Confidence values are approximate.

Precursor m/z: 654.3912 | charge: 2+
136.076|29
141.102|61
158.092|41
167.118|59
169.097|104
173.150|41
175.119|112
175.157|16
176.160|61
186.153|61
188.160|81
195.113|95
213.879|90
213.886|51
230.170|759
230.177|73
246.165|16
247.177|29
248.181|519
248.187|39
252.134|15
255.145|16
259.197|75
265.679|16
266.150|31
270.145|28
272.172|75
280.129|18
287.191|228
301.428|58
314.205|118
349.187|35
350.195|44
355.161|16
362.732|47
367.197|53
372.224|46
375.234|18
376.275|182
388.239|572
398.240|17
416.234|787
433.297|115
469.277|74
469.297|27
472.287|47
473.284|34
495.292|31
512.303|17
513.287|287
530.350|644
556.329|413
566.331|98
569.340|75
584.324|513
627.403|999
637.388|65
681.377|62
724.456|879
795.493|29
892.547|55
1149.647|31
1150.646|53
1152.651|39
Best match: [+229.1629]-GEPAPPPGK[+229.1629]
Match probability: 99%
Chemical formula: C54[13C]8H100N12[15N]2O16
Calculated mass: 1306.7651 Da
Precursor mass error: +2.1 ppm
Bonds covered: 8 of 8
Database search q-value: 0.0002
From protein: Zinc finger CCCH domain-containing protein 18 (Zc3h18, Q0P678)
Organism: Mus musculus
Observed mass: 1306.768 Da
Residues the ladder does not order: none
Peak identities: y_1 (376.275) | y_2 (433.297) | y_3 (530.350) | y_4 (627.403) | y_4^2+ (314.205) | y_5 (724.456) | y_5^2+ (362.732) | y_6 (795.493) | y_7 (892.547) | b_1 (287.191) | b_2 (416.234) | b_3 (513.287) | b_4 (584.324) | b_5 (681.377) | a_1 (259.197) | a_2 (388.239) | a_4 (556.329) | internal PA-CO (141.102) | internal PP-CO (167.118) | internal PA (169.097) | internal PP (195.113) | internal PPG (252.134) | internal PAP (266.150) | internal PPPG (349.187) | cleaved tag (230.170)

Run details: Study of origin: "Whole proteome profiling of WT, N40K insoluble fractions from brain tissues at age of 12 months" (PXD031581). Taxon: Mus musculus. The sample: run type: fraction series; material: hippocampus; time: 12 months of age; extract: RIPA-insoluble fraction (8 M urea, 2% SDS); tmt mix: wild type and N40K transgenic; fraction: 33. Protease: trypsin. Fragment spectra were generated by HCD and measured on Q Exactive HF.